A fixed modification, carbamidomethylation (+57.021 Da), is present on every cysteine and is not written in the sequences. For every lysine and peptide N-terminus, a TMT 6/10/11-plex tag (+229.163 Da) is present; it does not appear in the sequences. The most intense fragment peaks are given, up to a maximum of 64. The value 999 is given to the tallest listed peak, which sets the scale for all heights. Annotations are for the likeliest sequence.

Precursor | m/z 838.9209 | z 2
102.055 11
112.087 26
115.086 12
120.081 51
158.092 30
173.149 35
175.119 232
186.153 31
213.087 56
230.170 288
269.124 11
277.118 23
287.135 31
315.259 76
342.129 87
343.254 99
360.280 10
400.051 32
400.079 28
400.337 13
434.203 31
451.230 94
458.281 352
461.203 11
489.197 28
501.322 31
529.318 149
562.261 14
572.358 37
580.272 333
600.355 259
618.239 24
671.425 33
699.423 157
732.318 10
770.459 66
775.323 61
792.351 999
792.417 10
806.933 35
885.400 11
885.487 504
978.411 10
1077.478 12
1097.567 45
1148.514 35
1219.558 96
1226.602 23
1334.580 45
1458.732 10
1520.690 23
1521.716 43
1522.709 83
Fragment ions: y1 +R at 175.12, y3 +FE at 451.23, y4 +E at 580.27, y6 +PD at 792.35, y8 +AD at 978.41, y9 +V at 1077.48, y10 +A at 1148.51, y11 +A at 1219.56, y12 +D at 1334.58, b1 +L at 343.25, b2 +D at 458.28, b3 +A at 529.32, b4 +A at 600.36, b5 +V at 699.42, b6 +A at 770.46, b7 +D at 885.49, b9 +PD at 1097.57, b10 +E at 1226.60, y1-NH3 at 158.09, y2-NH3 at 287.14, y3-NH3 at 434.20, y4-H2O at 562.26, y6-NH3 at 775.32, a1 at 315.26, a3 at 501.32, a4 at 572.36, a5 at 671.43, int. DP at 213.09, int. EF at 277.12, int. PDE at 342.13, int. PDEF at 489.20, int. PDEFE at 618.24, imm(E) at 102.06, imm(R-NH3) at 112.09, imm(F) at 120.08, cleaved tag at 230.17
Peptide call: LDAAVADPDEFER
Match confidence: almost certain
Formula: C70[13C]4H114N17[15N]O26
Monoisotopic mass: 1675.8256 Da
Error: +1.0 ppm
Explained intensity: 92%
Stretches of unproven order: P8-D9, F11-E12

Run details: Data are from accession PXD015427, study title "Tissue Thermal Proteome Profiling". Species: Rattus norvegicus. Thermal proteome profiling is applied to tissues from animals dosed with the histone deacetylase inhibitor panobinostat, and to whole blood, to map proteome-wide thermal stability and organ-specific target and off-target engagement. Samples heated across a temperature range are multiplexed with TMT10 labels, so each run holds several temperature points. enzyme=trypsin. Instrument = Q Exactive; fragmentation = HCD.